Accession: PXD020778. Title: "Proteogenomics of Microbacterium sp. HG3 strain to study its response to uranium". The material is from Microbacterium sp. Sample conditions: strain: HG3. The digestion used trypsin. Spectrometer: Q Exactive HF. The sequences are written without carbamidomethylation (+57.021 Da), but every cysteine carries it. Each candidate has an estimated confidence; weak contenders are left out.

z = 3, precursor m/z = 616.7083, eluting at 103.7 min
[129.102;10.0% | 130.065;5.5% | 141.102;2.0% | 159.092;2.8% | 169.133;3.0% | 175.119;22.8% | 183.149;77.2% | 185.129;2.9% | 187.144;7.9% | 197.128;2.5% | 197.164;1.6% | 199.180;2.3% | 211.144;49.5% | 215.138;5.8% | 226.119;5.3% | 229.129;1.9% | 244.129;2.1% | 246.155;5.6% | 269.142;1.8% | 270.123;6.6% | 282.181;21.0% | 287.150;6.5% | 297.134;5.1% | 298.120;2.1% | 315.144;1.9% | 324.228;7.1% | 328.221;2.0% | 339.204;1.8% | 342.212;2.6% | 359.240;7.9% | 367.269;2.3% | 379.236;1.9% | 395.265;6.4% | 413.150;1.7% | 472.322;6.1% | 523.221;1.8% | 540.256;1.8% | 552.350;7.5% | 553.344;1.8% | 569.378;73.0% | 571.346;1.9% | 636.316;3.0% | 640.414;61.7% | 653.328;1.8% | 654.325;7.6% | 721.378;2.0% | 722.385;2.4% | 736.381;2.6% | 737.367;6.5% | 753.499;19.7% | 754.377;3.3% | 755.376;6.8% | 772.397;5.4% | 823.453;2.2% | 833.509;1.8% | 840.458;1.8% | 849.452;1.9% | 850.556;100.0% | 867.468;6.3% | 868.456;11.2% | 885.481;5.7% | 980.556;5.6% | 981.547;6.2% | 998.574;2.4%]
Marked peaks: y1 +R at 175.12, y2 +A at 246.16, y3 +L at 359.24, y4 +L at 472.32, y5 +P at 569.38, y6 +A at 640.41, y7 +I at 753.50, y8 +P at 850.56, b2 +QW at 315.14, b6 at 772.40, b7 +I at 885.48, b8 +L at 998.57, y2-NH3 at 229.13, y3-NH3 at 342.21, y5-NH3 at 552.35, b2-H2O at 297.13, b2-NH3 at 298.12, b3-NH3 at 413.15, b4-H2O at 540.26, b5-NH3 at 654.33, b6-NH3 at 755.38, b7-H2O at 867.47, b7-NH3 at 868.46, b8-H2O at 980.56, b8-NH3 at 981.55, a2 at 287.15, int(LP-CO) at 183.15, int(IA) at 185.13, int(LT-CO) at 187.14, int(LT-H2O) at 197.13, int(LP) at 211.14, int(LT) at 215.14, int(DK) at 244.13, int(PIA) at 282.18, int(ILP) at 324.23, int(LTI) at 328.22, int(PIAP) at 379.24, int(LPIA) at 395.27, W immonium at 159.09
Possible peptides:
1. QWDKLTILPIAPLLAR | confident
Modifications: none | Elemental formula: C88H146N22O21 | Calculated monoisotopic mass: 1847.1033 Da | Error: -0.1 ppm | Share of listed intensity explained: 88% | Cleavages seen: 11 of 15 | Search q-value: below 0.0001 | Neutral mass: 1847.103 Da